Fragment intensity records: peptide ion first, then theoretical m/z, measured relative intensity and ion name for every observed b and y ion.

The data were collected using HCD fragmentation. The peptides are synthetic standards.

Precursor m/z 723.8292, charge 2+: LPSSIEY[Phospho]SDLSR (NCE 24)
Mz 175.119 Int 7 y1
Mz 211.144 Int 8 b2
Mz 262.151 Int 4 y2
Mz 298.176 Int 6 b3
Mz 375.235 Int 8 y3
Mz 385.208 Int 8 b4
Mz 498.292 Int 6 b5
Mz 531.729 Int 2 y8^2+
Mz 577.294 Int 6 y5
Mz 618.761 Int 7 y10^2+
Mz 627.335 Int 2 b6
Mz 667.287 Int 100 y11^2+
Mz 820.324 Int 11 y6
Mz 870.365 Int 2 b7
Mz 949.366 Int 26 y7
Mz 1062.450 Int 10 y8
Mz 1072.423 Int 7 b9
Mz 1149.482 Int 12 y9
Mz 1185.508 Int 2 b10
Mz 1236.514 Int 21 y10

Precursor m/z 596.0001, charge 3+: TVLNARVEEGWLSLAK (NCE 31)
Mz 147.113 Int 3 y1
Mz 201.123 Int 18 b2
Mz 218.150 Int 4 y2
Mz 314.207 Int 1 b3
Mz 331.234 Int 2 y3
Mz 418.266 Int 4 y4
Mz 531.350 Int 2 y5
Mz 628.325 Int 2 b11^2+
Mz 679.875 Int 5 y12^2+
Mz 728.383 Int 1 b13^2+
Mz 736.896 Int 21 y13^2+
Mz 774.451 Int 2 y7
Mz 784.925 Int 3 b14^2+
Mz 793.438 Int 100 y14^2+
Mz 842.973 Int 4 y15^2+
Mz 903.493 Int 2 y8
Mz 1255.643 Int 2 b11

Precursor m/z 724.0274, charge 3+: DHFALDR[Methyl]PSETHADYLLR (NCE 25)
Mz 175.119 Int 3 y1
Mz 253.093 Int 48 b2
Mz 400.162 Int 19 b3
Mz 435.217 Int 2 b7^2+
Mz 444.240 Int 7 y7^2+
Mz 471.199 Int 3 b4
Mz 494.764 Int 4 y8^2+
Mz 564.350 Int 10 y4
Mz 584.283 Int 2 b5
Mz 642.304 Int 2 b11^2+
Mz 679.377 Int 3 y5
Mz 699.310 Int 3 b6
Mz 710.834 Int 6 b12^2+
Mz 736.386 Int 15 y12^2+
Mz 750.414 Int 7 y6
Mz 793.900 Int 13 y13^2+
Mz 803.866 Int 15 b14^2+
Mz 850.442 Int 17 y14^2+
Mz 885.960 Int 61 y15^2+
Mz 887.473 Int 2 y7
Mz 959.495 Int 100 y16^2+
Mz 988.521 Int 3 y8

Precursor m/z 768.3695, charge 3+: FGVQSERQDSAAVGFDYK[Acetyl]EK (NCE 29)
Mz 147.113 Int 8 y1
Mz 205.097 Int 17 b2
Mz 276.155 Int 3 y2
Mz 304.166 Int 4 b3
Mz 432.224 Int 2 b4
Mz 446.261 Int 9 y3
Mz 514.258 Int 4 y8^2+
Mz 524.246 Int 10 b9^2+
Mz 567.762 Int 13 b10^2+
Mz 603.281 Int 13 b11^2+
Mz 609.324 Int 21 y4
Mz 638.799 Int 15 b12^2+
Mz 724.351 Int 19 y5
Mz 804.400 Int 4 b7
Mz 828.405 Int 3 y14^2+
Mz 871.420 Int 23 y6
Mz 928.441 Int 100 y7
Mz 929.424 Int 23 b17^2+
Mz 932.458 Int 3 b8
Mz 936.442 Int 25 y16^2+
Mz 1000.471 Int 22 y17^2+
Mz 1027.510 Int 33 y8
Mz 1047.485 Int 4 b9
Mz 1050.006 Int 9 y18^2+
Mz 1078.516 Int 14 y19^2+
Mz 1098.547 Int 15 y9
Mz 1169.584 Int 3 y10
Mz 1205.555 Int 10 b11
Mz 1256.616 Int 7 y11
Mz 1276.592 Int 23 b12

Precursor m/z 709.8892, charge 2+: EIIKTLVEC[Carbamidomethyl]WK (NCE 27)
Mz 147.113 Int 18 y1
Mz 243.134 Int 49 b2
Mz 333.192 Int 13 y2
Mz 356.218 Int 12 b3
Mz 484.313 Int 12 b4
Mz 493.223 Int 21 y3
Mz 532.284 Int 30 y8^2+
Mz 585.361 Int 10 b5
Mz 588.826 Int 51 y9^2+
Mz 622.265 Int 20 y4
Mz 645.368 Int 11 y10^2+
Mz 721.334 Int 22 y5
Mz 797.513 Int 12 b7
Mz 834.418 Int 34 y6
Mz 926.556 Int 7 b8
Mz 935.466 Int 100 y7
Mz 1063.560 Int 57 y8
Mz 1086.586 Int 8 b9
Mz 1176.645 Int 31 y9

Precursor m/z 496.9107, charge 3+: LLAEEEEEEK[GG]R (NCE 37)
Mz 175.119 Int 50 y1
Mz 227.175 Int 51 b2
Mz 298.213 Int 6 b3
Mz 417.257 Int 68 y2
Mz 467.217 Int 4 y6^2+
Mz 531.739 Int 5 y7^2+
Mz 546.299 Int 75 y3
Mz 675.342 Int 98 y4
Mz 804.385 Int 100 y5
Mz 933.427 Int 91 y6
Mz 1062.470 Int 87 y7
Mz 1191.512 Int 18 y8
Mz 1262.550 Int 10 y9

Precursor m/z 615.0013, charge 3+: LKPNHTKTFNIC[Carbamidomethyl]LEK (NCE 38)
Mz 147.113 Int 100 y1
Mz 242.186 Int 29 b2
Mz 276.155 Int 51 y2
Mz 389.239 Int 32 y3
Mz 549.270 Int 84 y4
Mz 662.354 Int 19 y5
Mz 695.861 Int 29 y11^2+
Mz 776.397 Int 34 y6
Mz 801.409 Int 36 y13^2+
Mz 923.466 Int 33 y7
Mz 1024.513 Int 36 y8
Mz 1152.608 Int 34 y9
Mz 1253.656 Int 23 y10
Mz 1390.715 Int 13 y11

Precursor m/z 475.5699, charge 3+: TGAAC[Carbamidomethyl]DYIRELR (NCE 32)
Mz 159.076 Int 34 b2
Mz 175.119 Int 9 y1
Mz 230.114 Int 10 b3
Mz 288.203 Int 25 y2
Mz 343.719 Int 2 y5^2+
Mz 417.246 Int 2 y3
Mz 425.251 Int 26 y6^2+
Mz 482.764 Int 9 y7^2+
Mz 562.779 Int 38 y8^2+
Mz 598.298 Int 74 y9^2+
Mz 633.817 Int 68 y10^2+
Mz 662.327 Int 100 y11^2+
Mz 1008.457 Int 1 b9

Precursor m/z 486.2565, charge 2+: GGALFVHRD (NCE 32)
Mz 115.050 Int 2 b2
Mz 186.087 Int 29 b3
Mz 263.640 Int 3 y4^2+
Mz 290.146 Int 12 y2
Mz 299.171 Int 11 b4
Mz 337.174 Int 13 y5^2+
Mz 393.716 Int 9 y6^2+
Mz 419.738 Int 3 b8^2+
Mz 427.205 Int 37 y3
Mz 429.235 Int 4 y7^2+
Mz 446.240 Int 4 b5
Mz 457.746 Int 3 y8^2+
Mz 526.273 Int 56 y4
Mz 673.342 Int 100 y5
Mz 786.426 Int 17 y6
Mz 857.463 Int 3 y7

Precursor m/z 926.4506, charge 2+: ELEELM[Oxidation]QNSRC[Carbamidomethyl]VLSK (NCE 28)
Mz 147.113 Int 21 y1
Mz 234.145 Int 100 y2
Mz 243.134 Int 15 b2
Mz 347.229 Int 59 y3
Mz 372.177 Int 23 b3
Mz 446.297 Int 6 y4
Mz 501.219 Int 30 b4
Mz 606.328 Int 12 y5
Mz 614.303 Int 10 b5
Mz 676.345 Int 21 y11^2+
Mz 703.806 Int 22 b11^2+
Mz 740.866 Int 28 y12^2+
Mz 753.340 Int 9 b12^2+
Mz 762.429 Int 12 y6
Mz 805.387 Int 23 y13^2+
Mz 809.882 Int 12 b13^2+
Mz 849.461 Int 14 y7
Mz 861.929 Int 18 y14^2+
Mz 963.504 Int 17 y8
Mz 1091.563 Int 28 y9
Mz 1238.598 Int 22 y10
Mz 1351.682 Int 8 y11
Mz 1505.672 Int 26 b12
Mz 1618.756 Int 34 b13

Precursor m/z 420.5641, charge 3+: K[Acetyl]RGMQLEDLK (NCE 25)
Mz 147.113 Int 24 y1
Mz 192.621 Int 10 b3^2+
Mz 258.142 Int 9 b4^2+
Mz 260.197 Int 82 y2
Mz 309.179 Int 8 y5^2+
Mz 322.171 Int 45 b5^2+
Mz 327.214 Int 3 b2
Mz 375.224 Int 21 y3
Mz 378.713 Int 12 b6^2+
Mz 384.235 Int 36 b3
Mz 500.748 Int 7 b8^2+
Mz 504.266 Int 72 y4
Mz 515.276 Int 79 b4
Mz 617.350 Int 100 y5
Mz 643.334 Int 72 b5
Mz 745.409 Int 18 y6
Mz 756.419 Int 10 b6

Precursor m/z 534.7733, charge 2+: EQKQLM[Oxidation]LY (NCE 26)
Mz 182.081 Int 100 y1
Mz 258.108 Int 3 b2
Mz 295.165 Int 40 y2
Mz 386.203 Int 3 b3
Mz 387.694 Int 7 b6^2+
Mz 442.201 Int 7 y3
Mz 444.236 Int 8 b7^2+
Mz 774.381 Int 15 b6
Mz 811.438 Int 8 y6

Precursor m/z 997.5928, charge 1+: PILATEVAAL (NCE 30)
Mz 211.144 Int 100 b2
Mz 324.228 Int 85 b3
Mz 395.265 Int 56 b4
Mz 496.313 Int 45 b5
Mz 625.356 Int 93 b6
Mz 724.424 Int 45 b7
Mz 795.461 Int 52 b8